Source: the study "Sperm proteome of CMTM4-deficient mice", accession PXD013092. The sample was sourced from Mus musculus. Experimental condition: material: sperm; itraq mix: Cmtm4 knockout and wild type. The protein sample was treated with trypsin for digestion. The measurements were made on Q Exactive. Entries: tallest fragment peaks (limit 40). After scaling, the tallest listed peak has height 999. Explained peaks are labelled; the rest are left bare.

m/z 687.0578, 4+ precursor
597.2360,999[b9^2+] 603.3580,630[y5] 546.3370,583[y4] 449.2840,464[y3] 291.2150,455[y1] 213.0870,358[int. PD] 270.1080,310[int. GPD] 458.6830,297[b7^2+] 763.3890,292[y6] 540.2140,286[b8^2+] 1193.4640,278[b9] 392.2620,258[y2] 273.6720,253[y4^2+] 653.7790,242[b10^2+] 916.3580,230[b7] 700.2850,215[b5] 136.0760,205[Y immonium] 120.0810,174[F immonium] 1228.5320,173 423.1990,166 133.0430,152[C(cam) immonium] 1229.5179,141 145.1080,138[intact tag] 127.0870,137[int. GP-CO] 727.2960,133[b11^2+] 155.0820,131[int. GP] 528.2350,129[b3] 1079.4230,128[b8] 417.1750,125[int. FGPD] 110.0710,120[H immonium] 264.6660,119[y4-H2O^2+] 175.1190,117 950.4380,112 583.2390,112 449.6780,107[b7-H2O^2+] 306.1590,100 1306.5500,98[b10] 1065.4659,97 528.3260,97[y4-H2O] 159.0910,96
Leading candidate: (itraq4)-DMHGDSEYNIM(ox)FGPDIC(cam)GPGTK(itraq4) [99%]
Modified residues: an iTRAQ 4-plex tag on the N-terminus, oxidation on M11, carbamidomethylation on C17 and an iTRAQ 4-plex tag on K22
Explained intensity: 88%
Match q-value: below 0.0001
Protein match: Calreticulin (Calr, P14211)
Residues: 121-142
Protein's organism: Mus musculus
Observed mass: 2744.202 Da
Residues whose order the peaks leave open: D1-H3, G4-D5, S6-E7, F12-I16